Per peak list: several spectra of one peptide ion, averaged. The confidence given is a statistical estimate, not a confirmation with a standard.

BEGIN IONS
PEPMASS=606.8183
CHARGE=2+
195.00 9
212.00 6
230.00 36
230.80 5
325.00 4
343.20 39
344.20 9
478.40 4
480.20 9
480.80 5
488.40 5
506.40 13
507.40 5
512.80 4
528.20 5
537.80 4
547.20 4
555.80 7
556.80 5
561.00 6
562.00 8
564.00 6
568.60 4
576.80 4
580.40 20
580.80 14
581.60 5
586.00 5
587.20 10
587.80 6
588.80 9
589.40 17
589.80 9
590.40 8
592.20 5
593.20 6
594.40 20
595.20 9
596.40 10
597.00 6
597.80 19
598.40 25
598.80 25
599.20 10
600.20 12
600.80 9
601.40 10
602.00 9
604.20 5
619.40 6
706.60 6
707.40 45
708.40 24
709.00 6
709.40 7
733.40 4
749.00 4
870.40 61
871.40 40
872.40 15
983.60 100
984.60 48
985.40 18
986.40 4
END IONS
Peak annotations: y4 = 480.20; y5 +N = 594.40; y6 +I = 707.40; y7 +Y = 870.40; y8 +L = 983.60; b2 +TQ = 230.00; b3 +L = 343.20; b4 +Y = 506.40; b5 +I = 619.40; b6 +N = 733.40; b2-H2O = 212.00; b4-H2O = 488.40; a4 = 478.40; precursor-H2O++ = 597.80; b4 M+1 = 507.40; y6 M+1 = 708.40; y7 M+1 = 871.40; y8 M+1 = 984.60
What it could be:
- TQLYINTTMK - very strong
PTMs: none
Matched intensity: 55%
Bond coverage: 5 of 9
Order not fixed by the main ion series: T1-Q2, T7-K10

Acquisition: Sample: Danio rerio. Precursors were fragmented using CID. MS2 resolution: low (0.5 m/z tolerance).